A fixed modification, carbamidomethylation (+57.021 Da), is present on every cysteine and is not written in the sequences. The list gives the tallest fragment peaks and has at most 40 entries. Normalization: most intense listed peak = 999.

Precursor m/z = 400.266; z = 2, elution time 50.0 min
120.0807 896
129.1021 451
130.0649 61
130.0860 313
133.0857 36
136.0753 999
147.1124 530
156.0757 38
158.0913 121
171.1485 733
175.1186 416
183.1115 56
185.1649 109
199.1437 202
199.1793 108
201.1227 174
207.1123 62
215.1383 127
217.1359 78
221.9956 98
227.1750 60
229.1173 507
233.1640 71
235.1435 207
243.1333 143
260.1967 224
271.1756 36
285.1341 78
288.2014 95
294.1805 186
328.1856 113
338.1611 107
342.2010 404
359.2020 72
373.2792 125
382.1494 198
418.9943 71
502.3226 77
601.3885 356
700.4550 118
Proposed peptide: VVVELLK (tentative, 50%); or VVVEIIK (tentative, 50%)
Annotation (best match): 147.1124 y1, 260.1967 y2, 373.2792 y3, 502.3226 y4, 601.3885 y5, 700.4550 y6, 199.1437 b2, 129.1021 y1-H2O, 130.0860 y1-NH3, 171.1485 a2, 328.1856 internal VVE, 342.2010 internal VEL

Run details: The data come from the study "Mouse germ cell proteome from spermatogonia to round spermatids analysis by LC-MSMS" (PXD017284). The sample comes from Mus musculus. Sample conditions: material: male germ cells; fraction: fraction 4. The digest was prepared with trypsin. The instrument in this experiment was Q Exactive HF; ions were fragmented by HCD.